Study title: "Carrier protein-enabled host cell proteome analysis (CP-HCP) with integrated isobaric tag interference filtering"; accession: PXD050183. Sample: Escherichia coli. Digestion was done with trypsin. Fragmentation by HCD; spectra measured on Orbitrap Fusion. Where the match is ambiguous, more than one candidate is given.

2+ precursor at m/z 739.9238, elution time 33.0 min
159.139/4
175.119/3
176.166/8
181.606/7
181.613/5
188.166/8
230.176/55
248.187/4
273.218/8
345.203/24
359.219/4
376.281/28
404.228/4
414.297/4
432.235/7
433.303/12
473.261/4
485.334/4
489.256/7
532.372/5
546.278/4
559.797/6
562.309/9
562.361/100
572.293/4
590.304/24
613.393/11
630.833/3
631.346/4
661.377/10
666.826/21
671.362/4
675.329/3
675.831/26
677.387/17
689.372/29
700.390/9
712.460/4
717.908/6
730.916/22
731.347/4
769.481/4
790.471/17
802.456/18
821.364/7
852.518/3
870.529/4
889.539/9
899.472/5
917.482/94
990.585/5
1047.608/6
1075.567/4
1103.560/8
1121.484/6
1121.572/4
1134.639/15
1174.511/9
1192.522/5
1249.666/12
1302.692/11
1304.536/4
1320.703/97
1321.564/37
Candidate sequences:
- [TMT6plex]-DSGTVLDWK[TMT6plex]: 99%
Mods: a TMT 6/10/11-plex tag on the N-terminus and a TMT 6/10/11-plex tag on K9; Molecular formula: C61[13C]8H109N13[15N]2O20; Theoretical neutral mass: 1477.8182 Da; Share of listed intensity explained: 52%; Bonds covered: 8 of 8; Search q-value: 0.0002; Protein match: Thymidine phosphorylase (deoA, Q8XB35); Location: 65-73; Neutral mass: 1477.833 Da; Stretches of unproven order: none
Annotated peaks: 376.281 -> y1, 562.361 -> y2, 677.387 -> y3, 790.471 -> y4, 889.539 -> y5, 990.585 -> y6, 1047.608 -> y7, 1134.639 -> y8, 345.203 -> b1, 432.235 -> b2, 489.256 -> b3, 590.304 -> b4, 689.372 -> b5, 802.456 -> b6, 917.482 -> b7, 1103.560 -> b8, 572.293 -> b4-18, 671.362 -> b5-18, 899.472 -> b7-18, 404.228 -> a2, 562.309 -> a4, 661.377 -> a5, 1075.567 -> a8, 730.916 -> prec-18^2
Probably co-isolated: [TMT6plex]-AIAQVGTISANSDETVGK[TMT6plex], charge 3, m/z 740.42; its peaks: 414.297 -> b2, 433.303 -> y2, 485.334 -> b3, 532.372 -> y3, 613.393 -> b4, 712.460 -> b5, 769.481 -> b6, 870.529 -> b7